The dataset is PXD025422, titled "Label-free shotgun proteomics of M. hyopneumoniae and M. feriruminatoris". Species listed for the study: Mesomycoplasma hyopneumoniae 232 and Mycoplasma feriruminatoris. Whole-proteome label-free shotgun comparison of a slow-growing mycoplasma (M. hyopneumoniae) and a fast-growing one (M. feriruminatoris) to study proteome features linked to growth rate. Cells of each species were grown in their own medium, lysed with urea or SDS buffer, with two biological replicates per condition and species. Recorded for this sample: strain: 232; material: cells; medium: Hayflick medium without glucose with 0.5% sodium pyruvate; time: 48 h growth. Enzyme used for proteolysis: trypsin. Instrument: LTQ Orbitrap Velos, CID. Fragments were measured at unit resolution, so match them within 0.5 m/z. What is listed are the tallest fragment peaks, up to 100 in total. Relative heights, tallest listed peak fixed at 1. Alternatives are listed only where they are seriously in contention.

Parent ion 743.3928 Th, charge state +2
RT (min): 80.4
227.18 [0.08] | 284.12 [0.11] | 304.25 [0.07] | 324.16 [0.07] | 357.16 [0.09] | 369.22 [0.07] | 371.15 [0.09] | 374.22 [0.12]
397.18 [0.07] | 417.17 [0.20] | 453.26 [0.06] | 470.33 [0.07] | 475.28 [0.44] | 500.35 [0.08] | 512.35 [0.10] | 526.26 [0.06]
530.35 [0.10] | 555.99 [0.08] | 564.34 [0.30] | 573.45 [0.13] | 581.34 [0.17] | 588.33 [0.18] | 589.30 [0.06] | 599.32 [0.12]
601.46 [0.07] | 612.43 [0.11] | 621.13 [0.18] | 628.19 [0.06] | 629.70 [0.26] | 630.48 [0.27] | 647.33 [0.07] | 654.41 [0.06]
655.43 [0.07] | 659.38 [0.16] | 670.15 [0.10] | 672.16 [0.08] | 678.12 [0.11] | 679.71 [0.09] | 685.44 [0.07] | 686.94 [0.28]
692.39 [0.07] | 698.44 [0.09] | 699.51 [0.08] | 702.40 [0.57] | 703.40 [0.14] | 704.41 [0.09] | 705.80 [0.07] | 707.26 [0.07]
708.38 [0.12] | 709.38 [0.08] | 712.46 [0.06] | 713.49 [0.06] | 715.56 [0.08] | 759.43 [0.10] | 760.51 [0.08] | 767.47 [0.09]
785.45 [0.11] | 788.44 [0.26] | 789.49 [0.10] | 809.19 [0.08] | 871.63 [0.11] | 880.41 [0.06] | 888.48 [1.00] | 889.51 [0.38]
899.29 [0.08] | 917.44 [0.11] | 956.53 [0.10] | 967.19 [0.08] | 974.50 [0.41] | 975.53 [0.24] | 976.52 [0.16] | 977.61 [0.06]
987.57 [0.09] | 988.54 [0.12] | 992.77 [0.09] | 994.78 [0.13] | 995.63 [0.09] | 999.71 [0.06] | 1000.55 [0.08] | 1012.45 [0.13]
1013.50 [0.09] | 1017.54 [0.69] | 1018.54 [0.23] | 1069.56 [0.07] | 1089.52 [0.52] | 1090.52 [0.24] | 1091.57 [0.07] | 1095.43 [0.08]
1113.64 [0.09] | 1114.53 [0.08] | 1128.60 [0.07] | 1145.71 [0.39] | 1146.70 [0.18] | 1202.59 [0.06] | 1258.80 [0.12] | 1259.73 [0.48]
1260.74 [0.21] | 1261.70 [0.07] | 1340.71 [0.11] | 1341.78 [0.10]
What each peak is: 227.18 -> b2, 284.12 -> b3, 304.25 -> y2, 369.22 -> a4, 397.18 -> b4, 417.17 -> y3, 512.35 -> b5, 530.35 -> y4, 630.48 -> y11++, 659.38 -> y5, 686.94 -> y12++, 698.44 -> b7, 788.44 -> y6, 789.49 -> y6 iso1, 917.44 -> y7, 956.53 -> b9, 974.50 -> y8, 975.53 -> y8 iso1, 1069.56 -> b10, 1089.52 -> y9, 1090.52 -> y9 iso1, 1202.59 -> y10, 1259.73 -> y11, 1260.74 -> y11 iso1
Interpretation: ILGLN(deam)GEEEIIER, probability 99%
Modifications: deamidation on N5
Chemical formula: C64H108N16O24
Precursor error: -0.8 ppm
Cleavages seen: 11 of 12
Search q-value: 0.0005
Taxon: Mesomycoplasma hyopneumoniae